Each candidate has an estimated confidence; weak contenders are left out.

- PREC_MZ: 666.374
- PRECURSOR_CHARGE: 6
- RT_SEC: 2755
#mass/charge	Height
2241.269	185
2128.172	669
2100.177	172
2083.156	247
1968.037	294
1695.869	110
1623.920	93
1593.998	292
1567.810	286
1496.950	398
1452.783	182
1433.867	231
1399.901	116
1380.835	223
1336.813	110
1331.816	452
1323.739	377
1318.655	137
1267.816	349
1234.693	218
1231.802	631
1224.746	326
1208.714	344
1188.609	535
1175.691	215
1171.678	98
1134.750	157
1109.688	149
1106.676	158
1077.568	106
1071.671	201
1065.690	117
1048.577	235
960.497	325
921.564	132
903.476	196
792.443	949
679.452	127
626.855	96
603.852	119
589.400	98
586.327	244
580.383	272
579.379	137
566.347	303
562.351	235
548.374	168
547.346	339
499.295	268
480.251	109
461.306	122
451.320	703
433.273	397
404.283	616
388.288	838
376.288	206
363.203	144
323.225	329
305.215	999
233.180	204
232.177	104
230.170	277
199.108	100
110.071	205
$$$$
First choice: (tmtpro)-QVEK(tmtpro)N(deam)DEDQK(tmtpro)IEQDGVK(tmtpro)PEDK(tmtpro) - near certain, 98%
Modifications: a TMTpro tag on the N-terminus, a TMTpro tag on K4, deamidation on N5, a TMTpro tag on K10, a TMTpro tag on K17 and a TMTpro tag on K21 | Molecular formula: C142[13C]35H291N33[15N]10O58 | Monoisotopic mass: 3992.2021 Da | Bond coverage: 16 of 20 | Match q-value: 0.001 | Source protein: Neuromodulin (Gap43, P07936) | Species: Rattus norvegicus | Measured neutral mass: 3992.200 Da | Residues whose order the peaks leave open: V2-K4, G15-V16, P18-E19
Ion assignments: 305.215: tag ion, 792.443: y(4), 451.320: y(1), 2128.172: b(10), 433.273: b(1), 1323.739: b(6), 1208.714: b(5), 547.346: b(4)^2, 1224.746: y(5), 566.347: y(2), 1567.810: b(8), 499.295: y(8)^3, 1380.835: y(7), 2241.269: b(11), 1452.783: b(7), 2100.177: a(10), 1695.869: b(9), 589.400: internal GVK(tmtpro), 1623.920: y(9)

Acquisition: The sample was obtained from Rattus norvegicus. Sample conditions: material: hippocampus; time: aged (70 weeks old at start); tmt mix: ethanol gavage and water gavage rats; fraction: 18. Peptides were produced with trypsin as the protease. Acquisition instrument: Q Exactive HF.